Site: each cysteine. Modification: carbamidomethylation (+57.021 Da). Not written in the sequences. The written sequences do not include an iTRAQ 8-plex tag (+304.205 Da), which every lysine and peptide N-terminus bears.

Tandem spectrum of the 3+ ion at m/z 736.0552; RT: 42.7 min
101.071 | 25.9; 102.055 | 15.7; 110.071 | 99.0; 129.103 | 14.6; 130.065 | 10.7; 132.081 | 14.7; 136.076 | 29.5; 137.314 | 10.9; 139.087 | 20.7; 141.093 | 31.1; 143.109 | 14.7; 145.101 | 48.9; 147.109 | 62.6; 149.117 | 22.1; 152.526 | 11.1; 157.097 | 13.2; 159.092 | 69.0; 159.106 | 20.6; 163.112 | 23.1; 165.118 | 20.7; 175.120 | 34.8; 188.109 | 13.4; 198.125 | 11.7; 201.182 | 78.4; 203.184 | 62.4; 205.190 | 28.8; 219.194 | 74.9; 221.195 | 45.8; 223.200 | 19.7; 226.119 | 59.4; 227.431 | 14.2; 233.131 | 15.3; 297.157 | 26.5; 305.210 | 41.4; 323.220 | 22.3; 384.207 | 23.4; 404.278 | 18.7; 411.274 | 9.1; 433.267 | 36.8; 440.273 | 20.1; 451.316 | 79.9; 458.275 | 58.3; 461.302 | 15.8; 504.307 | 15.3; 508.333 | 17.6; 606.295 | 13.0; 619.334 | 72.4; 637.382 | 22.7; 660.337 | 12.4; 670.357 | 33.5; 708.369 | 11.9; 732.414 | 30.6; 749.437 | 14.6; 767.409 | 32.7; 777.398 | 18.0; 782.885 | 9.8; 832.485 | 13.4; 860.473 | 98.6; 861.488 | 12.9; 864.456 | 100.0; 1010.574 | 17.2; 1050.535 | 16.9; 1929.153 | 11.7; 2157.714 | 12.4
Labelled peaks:
y8: 864.456
b5: 860.473
b3: 619.334
imm(W): 159.092
y4: 458.275
cleaved tag: 305.210
b1: 433.267
y1: 175.120
y6: 670.357
y7: 767.409
b4: 732.414
int(PQA): 297.157
imm(Q): 101.071
y7^2: 384.207
y9: 1050.535
b2: 504.307
a5: 832.485
Peptide matches:
- QADLQPQAWPPPDSPVR	confident
Chemical formula: C92[13C]7H152N27[15N]O29
Calculated mass: 2205.1485 Da
Precursor error: -2.2 ppm
Bonds covered: 11 of 16
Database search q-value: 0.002
Observed mass: 2205.144 Da
Residues whose order the peaks leave open: P6-A8, P12-D13, S14-V16

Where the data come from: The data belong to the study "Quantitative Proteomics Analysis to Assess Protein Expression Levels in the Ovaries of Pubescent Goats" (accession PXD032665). The origin of the sample is Capra hircus. Sample conditions: strain: Anhui white goat; material: ovary; itraq mix: prepubertal and pubertal ovaries. Proteins were digested with trypsin. Measurements were performed with Q Exactive HF as the instrument.